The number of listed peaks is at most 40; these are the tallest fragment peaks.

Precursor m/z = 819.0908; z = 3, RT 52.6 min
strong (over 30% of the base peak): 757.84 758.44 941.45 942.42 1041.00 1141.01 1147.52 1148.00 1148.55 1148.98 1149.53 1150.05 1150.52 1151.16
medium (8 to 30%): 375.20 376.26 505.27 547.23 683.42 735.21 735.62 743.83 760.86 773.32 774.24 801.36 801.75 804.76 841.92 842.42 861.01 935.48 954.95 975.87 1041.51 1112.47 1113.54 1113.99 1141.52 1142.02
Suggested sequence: (+304.21)-AETEAEFK(+304.21)PAPEGDAER
Confidence in the match: very strong, 99%
Alternative assignments: -
PTMs: a TMTpro tag on the N-terminus and a TMTpro tag on K8; Molecular formula: C94[13C]14H169N23[15N]4O37; Theoretical neutral mass: 2454.2524 Da; Backbone bonds with an ion: 8 of 16; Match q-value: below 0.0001; Species: Streptomyces formicae
Interpreted peaks:
| m/z | ion |
|---|---|
| 375.20 | y3+ |
| 505.27 | b2+ |
| 547.23 | y5+ |
| 757.84 | b8++ |
| 760.86 | y11++ |
| 773.32 | y7+ |
| 774.24 | y7+ M+1 |
| 841.92 | b10++ |
| 861.01 | y13++ |
| 935.48 | b6+ |
| 941.45 | y9+ |
| 942.42 | y9+ M+1 |
| 954.95 | b12++ |
| 975.87 | y15++ |
| 1041.51 | b14++ |
| 1141.01 | b16++ |

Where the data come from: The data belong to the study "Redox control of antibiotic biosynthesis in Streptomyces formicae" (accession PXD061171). The sample comes from Streptomyces formicae. The proteins had been digested by trypsin. Recorded with CID fragmentation (instrument: Orbitrap Eclipse). The fragment scans are low resolution (about ±0.5 m/z).